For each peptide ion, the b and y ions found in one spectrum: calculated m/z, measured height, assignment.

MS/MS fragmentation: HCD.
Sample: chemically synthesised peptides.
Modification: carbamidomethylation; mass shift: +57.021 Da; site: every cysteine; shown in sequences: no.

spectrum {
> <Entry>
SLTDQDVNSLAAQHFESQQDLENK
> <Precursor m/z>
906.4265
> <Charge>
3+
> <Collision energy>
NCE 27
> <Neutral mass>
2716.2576
peak_mz	abundance	label
979.96	100	y17++
1087.01	91	y19++
201.12	84	b2
1259.08	80	y22++
1208.55	64	y21++
1029.50	54	y18++
822.88	47	y14++
1151.04	39	y20++
922.94	37	y16++
302.17	29	b3
261.16	22	y2
787.37	21	y13++
879.43	18	y15++
503.28	16	y4
961.46	16	y8
1237.57	16	y10
417.20	14	b4
1374.63	14	y11
687.82	13	y11++
660.28	12	b6
1090.50	12	y9
390.20	8	y3
618.31	7	y5
746.37	7	y6
759.35	7	b7
1573.72	7	y13
545.26	6	b5
1644.76	6	y14
874.43	5	y7
147.11	4	y1
751.85	4	y12++
1502.69	4	y12
1073.51	3	b10
814.39	2	b15++
873.39	2	b8
}

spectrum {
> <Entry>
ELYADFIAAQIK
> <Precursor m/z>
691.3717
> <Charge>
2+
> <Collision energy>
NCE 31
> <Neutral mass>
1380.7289
peak_mz	abundance	label
905.51	100	y8
976.55	95	y9
530.33	82	y5
243.13	78	b2
1139.61	63	y10
643.41	59	y6
790.48	56	y7
459.29	36	y4
260.20	19	y2
388.26	19	y3
406.20	16	b3
147.11	15	y1
739.33	4	b6
477.23	3	b4
592.26	3	b5
852.41	3	b7
570.31	2	y10++
}

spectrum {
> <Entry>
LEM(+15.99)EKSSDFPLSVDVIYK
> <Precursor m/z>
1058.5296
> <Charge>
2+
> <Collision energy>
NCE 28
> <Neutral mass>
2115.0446
peak_mz	abundance	label
1033.59	100	y9
310.18	74	y2
797.87	63	b14++
1180.66	62	y10
936.40	60	b8
937.47	60	y16++
1469.75	60	y13
1083.47	58	b9
423.26	40	y3
522.33	39	y4
637.36	39	y5
519.21	34	b4
647.31	33	b5
1382.72	33	y12
847.40	28	b15++
734.34	25	b6
390.17	23	b3
823.46	22	y7
799.43	20	y14++
903.95	16	b16++
1295.69	16	y11
1293.60	15	b11
736.42	14	y6
147.11	13	y1
863.95	12	y15++
1001.99	12	y17++
1594.73	10	b14
243.13	8	b2
690.82	8	b12++
821.37	8	b7
985.48	8	b17++
1597.85	8	y14
1479.70	7	b13
1806.88	7	b16
1693.80	4	b15
}

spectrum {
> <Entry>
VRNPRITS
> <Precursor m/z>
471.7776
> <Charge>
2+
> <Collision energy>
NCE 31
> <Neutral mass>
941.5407
peak_mz	abundance	label
687.38	100	y6
573.34	74	y5
312.19	71	b5++
419.26	43	b7++
370.22	35	b3
207.10	28	y2
256.18	25	b2
422.24	18	y7++
106.05	9	y1
368.73	9	b6++
476.28	7	y4
}

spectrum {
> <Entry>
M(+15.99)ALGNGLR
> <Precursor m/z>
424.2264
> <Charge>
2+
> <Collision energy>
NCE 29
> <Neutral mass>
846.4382
peak_mz	abundance	label
516.29	100	y5
629.37	67	y6
219.08	28	b2
700.41	22	y7
175.12	16	y1
332.16	16	b3
459.27	10	y4
345.22	8	y3
288.20	2	y2
315.19	1	y6++
}